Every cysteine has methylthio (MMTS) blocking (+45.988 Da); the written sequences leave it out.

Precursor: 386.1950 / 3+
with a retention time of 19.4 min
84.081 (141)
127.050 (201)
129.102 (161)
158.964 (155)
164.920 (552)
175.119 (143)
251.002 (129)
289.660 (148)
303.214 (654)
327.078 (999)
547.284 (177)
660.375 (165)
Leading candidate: GNTSHIEDKR (90%)
Mods: none
Molecular formula: C46H77N17O18
Error: -0.1 ppm
Share of listed intensity explained: 35%
Bonds covered: 4 of 9
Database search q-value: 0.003
Protein's organism: Saccharomyces cerevisiae
Order taken from the database: G1-H5, E7-D8
Fragment ions: y1 (175.119), y2 (303.214), y4 (547.284), y5 (660.375), Imm-K-NH3 (84.081)

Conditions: Derived from Saccharomyces cerevisiae. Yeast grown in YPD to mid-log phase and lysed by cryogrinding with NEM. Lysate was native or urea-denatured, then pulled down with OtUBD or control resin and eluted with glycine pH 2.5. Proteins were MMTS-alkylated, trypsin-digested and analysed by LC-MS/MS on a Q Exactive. Sample details: material: whole cell lysate, affinity pulldown eluate; medium: YPD; time: mid-exponential phase. Cleaved with trypsin. The instrument used was Q Exactive.